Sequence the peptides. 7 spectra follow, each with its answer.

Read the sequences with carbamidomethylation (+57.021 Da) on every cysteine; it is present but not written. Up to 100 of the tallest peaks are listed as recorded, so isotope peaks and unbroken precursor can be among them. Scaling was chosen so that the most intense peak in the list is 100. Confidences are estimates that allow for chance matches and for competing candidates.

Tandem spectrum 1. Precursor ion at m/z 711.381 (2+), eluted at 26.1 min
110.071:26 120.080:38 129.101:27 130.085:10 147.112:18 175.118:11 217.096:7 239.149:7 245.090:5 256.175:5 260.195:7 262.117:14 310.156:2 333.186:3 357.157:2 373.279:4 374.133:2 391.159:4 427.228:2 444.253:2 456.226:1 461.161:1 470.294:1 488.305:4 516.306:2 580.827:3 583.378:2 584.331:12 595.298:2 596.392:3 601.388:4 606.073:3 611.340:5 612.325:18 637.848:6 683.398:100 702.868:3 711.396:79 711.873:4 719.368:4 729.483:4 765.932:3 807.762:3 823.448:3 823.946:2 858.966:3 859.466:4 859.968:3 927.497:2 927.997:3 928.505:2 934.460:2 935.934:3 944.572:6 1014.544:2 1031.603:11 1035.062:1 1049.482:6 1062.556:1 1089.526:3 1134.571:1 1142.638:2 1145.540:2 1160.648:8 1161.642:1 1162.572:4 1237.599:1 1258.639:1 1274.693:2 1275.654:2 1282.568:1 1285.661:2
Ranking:
1) FNESSQKLDLLK: 99%
Matched intensity: 38%
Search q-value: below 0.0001
Protein: Serine/threonine-protein kinase N2 (PKN2, Q16513)
Measured neutral mass: 1420.747 Da
Identified fragments:
| m/z | ion |
|---|---|
| 147.112 | y1 |
| 260.195 | y2 |
| 373.279 | y3 |
| 488.305 | y4 |
| 601.388 | y5 |
| 729.483 | y6 |
| 944.572 | y8 |
| 1031.603 | y9 |
| 516.306 | y9^2 |
| 1160.648 | y10 |
| 580.827 | y10^2 |
| 1274.693 | y11 |
| 637.848 | y11^2 |
| 262.117 | b2 |
| 391.159 | b3 |
| 934.460 | b8 |
| 1049.482 | b9 |
| 1162.572 | b10 |
| 1275.654 | b11 |
| 129.101 | y1-18 |
| 130.085 | y1-17 |
| 470.294 | y4-18 |
| 583.378 | y5-18 |
| 1142.638 | y10-18 |
| 245.090 | b2-17 |
| 374.133 | b3-17 |
| 461.161 | b4-17 |
| 1145.540 | b10-17 |
| 1134.571 | a10 |
| 702.868 | precursor-17^2 |
| 120.080 | F immonium |
| 1161.642 | y10 M+1 |

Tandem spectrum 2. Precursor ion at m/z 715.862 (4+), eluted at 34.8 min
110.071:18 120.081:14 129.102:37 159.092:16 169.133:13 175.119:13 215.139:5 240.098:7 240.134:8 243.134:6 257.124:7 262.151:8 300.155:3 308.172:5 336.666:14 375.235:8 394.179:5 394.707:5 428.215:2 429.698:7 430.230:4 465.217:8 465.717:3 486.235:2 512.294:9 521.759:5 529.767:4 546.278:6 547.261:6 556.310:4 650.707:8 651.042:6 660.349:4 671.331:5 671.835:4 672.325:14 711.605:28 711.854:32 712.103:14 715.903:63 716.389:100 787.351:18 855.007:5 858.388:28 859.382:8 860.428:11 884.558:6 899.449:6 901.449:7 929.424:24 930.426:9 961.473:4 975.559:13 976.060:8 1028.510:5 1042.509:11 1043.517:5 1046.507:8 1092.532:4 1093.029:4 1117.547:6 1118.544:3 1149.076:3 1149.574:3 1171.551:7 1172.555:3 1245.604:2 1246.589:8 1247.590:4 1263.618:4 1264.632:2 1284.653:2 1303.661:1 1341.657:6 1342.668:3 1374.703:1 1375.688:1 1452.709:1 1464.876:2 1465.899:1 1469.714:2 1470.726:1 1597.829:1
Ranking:
1) QQLGHIEAWAEKQGLELAADCHLSR: 99%
Matched intensity: 59%
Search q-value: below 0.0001
Protein: Afadin (AFDN, P55196)
Measured neutral mass: 2859.419 Da
Identified fragments:
| m/z | ion |
|---|---|
| 175.119 | y1 |
| 262.151 | y2 |
| 375.235 | y3 |
| 512.294 | y4 |
| 672.325 | y5 |
| 336.666 | y5^2 |
| 787.351 | y6 |
| 394.179 | y6^2 |
| 858.388 | y7 |
| 429.698 | y7^2 |
| 929.424 | y8 |
| 465.217 | y8^2 |
| 1042.509 | y9 |
| 521.759 | y9^2 |
| 1171.551 | y10 |
| 1341.657 | y12 |
| 671.331 | y12^2 |
| 1469.714 | y13 |
| 899.449 | y16^2 |
| 1092.532 | y19^2 |
| 1149.076 | y20^2 |
| 257.124 | b2 |
| 1263.618 | b11 |
| 240.098 | b2-17 |
| 546.278 | b5-18 |
| 547.261 | b5-17 |
| 660.349 | b6-17 |
| 394.707 | b7-18^2 |
| 860.428 | b8-17 |
| 1046.507 | b9-17 |
| 1117.547 | b10-17 |
| 1245.604 | b11-18 |
| 1246.589 | b11-17 |
| 901.449 | b16-17^2 |
| 711.605 | precursor-17^4 |
| 215.139 | IE-28 internal |
| 243.134 | IE internal |
| 300.155 | GLE internal |
| 308.172 | LGH internal |
| 428.215 | QGLE internal |
| 110.071 | H immonium |
| 159.092 | W immonium |
| 465.717 | y8^2 M+1 |
| 671.835 | y12^2 M+1 |
| 711.854 | precursor-17^4 M+1 |
| 712.103 | precursor-17^4 M+2 |
| 930.426 | y8 M+1 |
| 1043.517 | y9 M+1 |
| 1093.029 | y19^2 M+1 |
| 1118.544 | b10-17 M+1 |
| 1149.574 | y20^2 M+1 |
| 1172.555 | y10 M+1 |
| 1247.590 | b11-17 M+1 |
| 1264.632 | b11 M+1 |
| 1342.668 | y12 M+1 |
| 1470.726 | y13 M+1 |

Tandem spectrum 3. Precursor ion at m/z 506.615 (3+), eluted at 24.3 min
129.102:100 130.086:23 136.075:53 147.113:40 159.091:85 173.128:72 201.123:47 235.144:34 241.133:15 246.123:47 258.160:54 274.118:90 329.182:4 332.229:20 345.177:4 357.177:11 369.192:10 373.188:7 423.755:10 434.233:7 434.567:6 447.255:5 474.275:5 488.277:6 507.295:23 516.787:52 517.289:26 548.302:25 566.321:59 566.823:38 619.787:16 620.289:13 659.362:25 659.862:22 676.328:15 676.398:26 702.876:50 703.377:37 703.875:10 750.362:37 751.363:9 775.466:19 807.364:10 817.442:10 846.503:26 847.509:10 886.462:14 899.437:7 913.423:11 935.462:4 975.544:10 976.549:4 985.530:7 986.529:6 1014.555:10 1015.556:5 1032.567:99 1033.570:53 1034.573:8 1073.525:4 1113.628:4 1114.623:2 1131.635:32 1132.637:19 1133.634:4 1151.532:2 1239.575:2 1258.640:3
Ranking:
1) ISWVGEAVKTDGKK: 99%
Matched intensity: 77%
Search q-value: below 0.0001
Protein: DNA (cytosine-5)-methyltransferase 1 (DNMT1, P26358)
Measured neutral mass: 1516.823 Da
Identified fragments:
| m/z | ion |
|---|---|
| 147.113 | y1 |
| 332.229 | y3 |
| 447.255 | y4 |
| 548.302 | y5 |
| 676.398 | y6 |
| 775.466 | y7 |
| 846.503 | y8 |
| 423.755 | y8^2 |
| 975.544 | y9 |
| 488.277 | y9^2 |
| 1032.567 | y10 |
| 516.787 | y10^2 |
| 1131.635 | y11 |
| 566.321 | y11^2 |
| 659.362 | y12^2 |
| 702.876 | y13^2 |
| 201.123 | b2 |
| 129.102 | y1-18 |
| 130.086 | y1-17 |
| 1014.555 | y10-18 |
| 1113.628 | y11-18 |
| 369.192 | b3-18 |
| 173.128 | a2 |
| 246.123 | SW-28 internal |
| 274.118 | SW internal |
| 345.177 | KTD internal |
| 357.177 | VGEA internal |
| 373.188 | SWV internal |
| 159.091 | W immonium |
| 517.289 | y10^2 M+1 |
| 566.823 | y11^2 M+1 |
| 659.862 | y12^2 M+1 |
| 703.377 | y13^2 M+1 |
| 703.875 | y13^2 M+2 |
| 847.509 | y8 M+1 |
| 976.549 | y9 M+1 |
| 1015.556 | y10-18 M+1 |
| 1033.570 | y10 M+1 |
| 1034.573 | y10 M+2 |
| 1114.623 | y11-18 M+1 |
| 1132.637 | y11 M+1 |
| 1133.634 | y11 M+2 |

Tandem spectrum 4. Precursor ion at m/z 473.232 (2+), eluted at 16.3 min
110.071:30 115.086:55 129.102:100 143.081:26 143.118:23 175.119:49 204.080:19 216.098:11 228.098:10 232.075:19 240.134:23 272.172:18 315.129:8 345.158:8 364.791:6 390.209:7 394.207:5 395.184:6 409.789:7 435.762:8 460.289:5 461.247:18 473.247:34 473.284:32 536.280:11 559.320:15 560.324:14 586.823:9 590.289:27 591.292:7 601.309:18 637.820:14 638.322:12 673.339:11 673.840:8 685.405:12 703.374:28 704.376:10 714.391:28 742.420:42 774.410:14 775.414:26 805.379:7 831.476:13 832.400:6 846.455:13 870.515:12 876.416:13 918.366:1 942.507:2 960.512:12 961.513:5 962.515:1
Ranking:
1) CALQNSPR: 95%
Matched intensity: 17%
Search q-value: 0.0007
Protein: Terminal uridylyltransferase 4 (TUT4, Q5TAX3)
Measured neutral mass: 944.449 Da
Identified fragments:
| m/z | ion |
|---|---|
| 175.119 | y1 |
| 272.172 | y2 |
| 601.309 | y5 |
| 714.391 | y6 |
| 232.075 | b2 |
| 345.158 | b3 |
| 204.080 | a2 |

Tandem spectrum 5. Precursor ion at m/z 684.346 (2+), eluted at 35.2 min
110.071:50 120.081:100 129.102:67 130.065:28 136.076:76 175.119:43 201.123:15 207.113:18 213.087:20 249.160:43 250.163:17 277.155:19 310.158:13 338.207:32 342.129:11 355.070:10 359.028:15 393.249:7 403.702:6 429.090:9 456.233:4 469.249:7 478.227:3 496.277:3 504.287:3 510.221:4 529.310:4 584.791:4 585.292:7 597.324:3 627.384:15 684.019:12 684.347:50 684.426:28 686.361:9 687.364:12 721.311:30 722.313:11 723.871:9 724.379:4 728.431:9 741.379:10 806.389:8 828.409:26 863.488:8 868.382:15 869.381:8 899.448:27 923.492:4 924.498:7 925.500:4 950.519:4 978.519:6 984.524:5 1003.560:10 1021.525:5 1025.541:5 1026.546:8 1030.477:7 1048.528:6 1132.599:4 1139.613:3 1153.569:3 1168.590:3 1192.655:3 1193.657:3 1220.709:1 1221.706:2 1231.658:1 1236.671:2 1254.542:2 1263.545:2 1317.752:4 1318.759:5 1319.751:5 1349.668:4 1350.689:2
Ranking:
1) (pyro)-QILMASGSTTFTK: 99%
Matched intensity: 33%
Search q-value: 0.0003
Protein: Pre-mRNA-processing-splicing factor 8 (PRPF8, Q6P2Q9)
Measured neutral mass: 1366.677 Da
Identified fragments:
| m/z | ion |
|---|---|
| 496.277 | y4 |
| 597.324 | y5 |
| 741.379 | y7 |
| 828.409 | y8 |
| 899.448 | y9 |
| 338.207 | b3 |
| 469.249 | b4 |
| 129.102 | y1-18 |
| 207.113 | b2-18 |
| 684.347 | precursor^2 |
| 120.081 | F immonium |

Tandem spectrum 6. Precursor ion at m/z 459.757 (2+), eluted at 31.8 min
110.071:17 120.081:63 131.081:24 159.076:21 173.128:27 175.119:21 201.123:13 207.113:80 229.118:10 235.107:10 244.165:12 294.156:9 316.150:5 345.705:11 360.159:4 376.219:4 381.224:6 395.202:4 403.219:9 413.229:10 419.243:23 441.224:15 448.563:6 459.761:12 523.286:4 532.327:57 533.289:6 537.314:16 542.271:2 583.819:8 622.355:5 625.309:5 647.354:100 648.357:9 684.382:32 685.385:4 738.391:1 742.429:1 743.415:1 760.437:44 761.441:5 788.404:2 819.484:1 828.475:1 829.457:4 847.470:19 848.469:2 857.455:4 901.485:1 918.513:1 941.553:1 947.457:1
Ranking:
1) ASLDLMIR: 99%
Matched intensity: 54%
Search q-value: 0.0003
Protein: Wings apart-like protein homolog (WAPL, Q7Z5K2)
Measured neutral mass: 917.499 Da
Identified fragments:
| m/z | ion |
|---|---|
| 175.119 | y1 |
| 419.243 | y3 |
| 532.327 | y4 |
| 647.354 | y5 |
| 760.437 | y6 |
| 847.470 | y7 |
| 159.076 | b2 |
| 742.429 | y6-18 |
| 743.415 | y6-17 |
| 829.457 | y7-18 |
| 131.081 | a2 |
| 244.165 | a3 |
| 173.128 | SL-28 internal |
| 201.123 | SL internal |
| 229.118 | LD internal |
| 316.150 | SLD internal |
| 360.159 | DLM internal |
| 648.357 | y5 M+1 |
| 761.441 | y6 M+1 |
| 848.469 | y7 M+1 |

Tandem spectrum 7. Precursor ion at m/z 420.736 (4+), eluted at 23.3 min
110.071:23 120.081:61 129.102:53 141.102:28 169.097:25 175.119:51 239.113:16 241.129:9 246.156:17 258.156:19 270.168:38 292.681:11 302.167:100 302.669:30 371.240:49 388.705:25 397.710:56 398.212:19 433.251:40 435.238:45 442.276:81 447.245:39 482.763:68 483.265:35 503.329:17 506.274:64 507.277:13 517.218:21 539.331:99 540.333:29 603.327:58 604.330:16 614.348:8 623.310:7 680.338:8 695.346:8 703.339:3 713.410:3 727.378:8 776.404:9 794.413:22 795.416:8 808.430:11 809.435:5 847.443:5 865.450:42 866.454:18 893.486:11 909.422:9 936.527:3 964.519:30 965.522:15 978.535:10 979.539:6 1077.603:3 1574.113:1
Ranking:
1) VGKVEHGSVALPAIM(ox)R: 90%
Matched intensity: 78%
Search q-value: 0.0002
Protein: Talin-1 (TLN1, Q9Y490)
Measured neutral mass: 1678.915 Da
Identified fragments:
| m/z | ion |
|---|---|
| 175.119 | y1 |
| 435.238 | y3 |
| 506.274 | y4 |
| 603.327 | y5 |
| 302.167 | y5^2 |
| 794.413 | b8 |
| 397.710 | b8^2 |
| 893.486 | b9 |
| 447.245 | b9^2 |
| 964.519 | b10 |
| 482.763 | b10^2 |
| 1077.603 | b11 |
| 258.156 | y2-64 |
| 371.240 | y3-64 |
| 442.276 | y4-64 |
| 539.331 | y5-64 |
| 270.168 | y5-64^2 |
| 776.404 | b8-18 |
| 388.705 | b8-18^2 |
| 614.348 | b13-18^2 |
| 129.102 | a2 |
| 936.527 | a10 |
| 141.102 | PA-28 internal |
| 169.097 | PA internal |
| 110.071 | H immonium |
| 302.669 | y5^2 M+1 |
| 398.212 | b8^2 M+1 |
| 483.265 | b10^2 M+1 |
| 507.277 | y4 M+1 |
| 540.333 | y5-64 M+1 |
| 604.330 | y5 M+1 |
| 795.416 | b8 M+1 |
| 965.522 | b10 M+1 |

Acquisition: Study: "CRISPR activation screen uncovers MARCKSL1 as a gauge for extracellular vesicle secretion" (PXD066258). Organism: Homo sapiens. The protein sample was treated with trypsin for digestion. Ion dissociation was performed by HCD.